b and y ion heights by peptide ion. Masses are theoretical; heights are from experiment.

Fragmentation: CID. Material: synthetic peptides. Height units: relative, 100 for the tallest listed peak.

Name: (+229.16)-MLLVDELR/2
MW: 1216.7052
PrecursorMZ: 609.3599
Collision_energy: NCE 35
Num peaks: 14
175.119 5 y1
288.203 69 y2
361.211 12 b1
417.246 59 y3
474.295 15 b2
532.273 3 y4
587.379 21 b3
631.341 6 y5
686.447 19 b4
744.425 11 y6
801.474 100 b5
857.509 18 y7
930.517 82 b6
1043.601 11 b7

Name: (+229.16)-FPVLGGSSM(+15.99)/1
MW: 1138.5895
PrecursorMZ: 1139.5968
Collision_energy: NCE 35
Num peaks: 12
377.239 29 b1
397.139 1 y4
454.160 4 y5
474.291 8 b2
567.244 10 y6
573.360 57 b3
686.444 85 b4
743.465 40 b5
763.365 100 y8
800.487 30 b6
887.519 56 b7
974.551 67 b8

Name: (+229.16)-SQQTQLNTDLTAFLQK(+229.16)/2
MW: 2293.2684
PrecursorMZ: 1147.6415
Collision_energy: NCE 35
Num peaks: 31
376.276 20 y1
445.261 12 b2
504.334 28 y2
573.319 24 b3
582.845 2 y8 2+
617.418 32 y3
674.367 20 b4
746.932 2 y11 2+
764.487 45 y4
802.426 62 b5
835.524 37 y5
915.510 50 b6
936.572 36 y6
1029.553 37 b7
1049.656 100 y7
1130.600 26 b8
1164.683 18 y8
1245.627 93 b9
1265.730 31 y9
1358.711 21 b10
1379.773 53 y10
1459.759 18 b11
1492.857 31 y11
1530.796 17 b12
1620.916 13 y12
1677.865 20 b13
1721.964 16 y13
1790.949 13 b14
1850.022 4 y14
1919.007 14 b15
1978.081 2 y15

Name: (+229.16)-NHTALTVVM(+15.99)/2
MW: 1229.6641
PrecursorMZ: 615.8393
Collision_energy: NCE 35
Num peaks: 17
265.122 36 y2
327.182 3 b4 2+
364.190 7 y3
383.724 7 b5 2+
434.248 25 b6 2+
465.238 12 y4
481.272 3 b2
483.782 56 b7 2+
533.316 100 b8 2+
578.322 5 y5
582.320 4 b3
649.359 1 y6
653.357 10 b4
766.441 26 b5
867.489 19 b6
966.557 56 b7
1065.625 19 b8

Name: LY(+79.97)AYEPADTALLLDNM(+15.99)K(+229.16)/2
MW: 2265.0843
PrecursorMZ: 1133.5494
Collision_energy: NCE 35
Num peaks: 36
357.121 4 b2
376.276 8 y1
428.158 10 b3
523.311 2 y2
591.221 10 b4
632.363 1 y9 2+
637.354 12 y3
689.876 1 y10 2+
720.264 31 b5
752.381 24 y4
773.921 7 y12 2+
817.317 3 b6
838.442 3 y13 2+
865.465 41 y5
888.354 8 b7
919.974 3 y14 2+
955.493 9 y15 2+
978.549 30 y6
1003.381 7 b8
1077.007 6 y16 2+
1091.633 25 y7
1104.429 14 b9
1162.670 16 y8
1175.466 7 b10
1263.718 18 y9
1288.550 16 b11
1378.745 9 y10
1401.634 19 b12
1449.782 3 y11
1514.718 11 b13
1546.835 100 y12
1629.745 5 b14
1675.877 9 y13
1743.788 2 b15
1838.941 4 y14
1890.823 4 b16

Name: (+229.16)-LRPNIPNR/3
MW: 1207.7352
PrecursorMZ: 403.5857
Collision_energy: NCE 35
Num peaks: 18
175.119 49 y1
193.611 8 y3 2+
250.181 16 b2 2+
289.162 7 y2
298.708 5 b3 2+
307.174 4 y5 2+
343.254 7 b1
355.701 35 y6 2+
386.215 89 y3
412.271 20 b5 2+
433.751 44 y7 2+
460.798 10 b6 2+
499.355 12 b2
517.819 100 b7 2+
596.408 6 b3
613.342 2 y5
710.451 10 b4
823.535 2 b5

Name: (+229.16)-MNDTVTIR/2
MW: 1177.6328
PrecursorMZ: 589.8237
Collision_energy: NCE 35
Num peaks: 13
175.119 39 y1
244.663 1 y4 2+
288.203 10 y2
361.211 51 b1
389.251 16 y3
475.254 87 b2
488.319 17 y4
691.328 51 b4
704.394 18 y6
790.397 100 b5
818.437 58 y7
891.444 92 b6
1004.528 71 b7

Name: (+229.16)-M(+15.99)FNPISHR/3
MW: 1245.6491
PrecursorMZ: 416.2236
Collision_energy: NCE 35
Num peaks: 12
175.119 4 y1
200.109 2 y3 2+
305.177 38 y5 2+
312.178 5 y2
362.198 1 y6 2+
377.206 12 b1
399.210 100 y3
512.294 10 y4
524.274 5 b2
536.776 2 b7 2+
609.347 37 y5
638.317 63 b3

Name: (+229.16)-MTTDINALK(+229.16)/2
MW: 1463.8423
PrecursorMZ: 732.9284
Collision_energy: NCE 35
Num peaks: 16
361.211 17 b1
376.276 33 y1
462.258 11 b2
489.360 19 y2
560.397 15 y3
563.306 7 b3
674.440 27 y4
678.333 100 b4
787.524 76 y5
791.417 17 b5
902.551 14 y6
905.460 17 b6
976.497 24 b7
1003.599 16 y7
1089.581 22 b8
1104.646 29 y8

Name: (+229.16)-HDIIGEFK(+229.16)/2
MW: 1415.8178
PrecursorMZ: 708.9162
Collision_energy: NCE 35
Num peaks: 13
367.229 23 b1
376.276 28 y1
482.256 92 b2
523.344 100 y2
525.805 2 y7 2+
595.340 53 b3
652.387 8 y3
765.446 7 b5
822.492 45 y5
894.488 20 b6
935.576 60 y6
1041.557 6 b7
1050.603 30 y7

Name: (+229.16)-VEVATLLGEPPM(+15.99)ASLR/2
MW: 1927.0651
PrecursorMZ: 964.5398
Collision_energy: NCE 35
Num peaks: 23
329.239 5 b1
375.235 1 y3
446.272 2 y4
458.281 19 b2
557.350 15 b3
600.326 1 y11 2+
628.387 17 b4
690.360 1 y6
729.434 21 b5
787.413 81 y7
842.518 47 b6
916.456 7 y8
973.477 21 y9
1012.624 19 b8
1086.561 21 y10
1141.667 100 b9
1199.645 7 y11
1238.719 2 b10
1300.693 8 y12
1371.730 9 y13
1470.798 5 y14
1599.841 5 y15
1753.961 1 b15

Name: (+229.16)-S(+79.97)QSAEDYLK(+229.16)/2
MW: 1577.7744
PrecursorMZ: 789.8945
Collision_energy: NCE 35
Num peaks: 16
376.276 25 y1
397.169 11 b1
489.360 22 y2
525.227 2 b2
612.259 1 b3
652.423 100 y3
683.296 3 b4
767.450 23 y4
812.339 11 b5
896.493 14 y5
927.366 47 b6
967.530 18 y6
1054.562 18 y7
1090.429 6 b7
1182.620 12 y8
1203.513 10 b8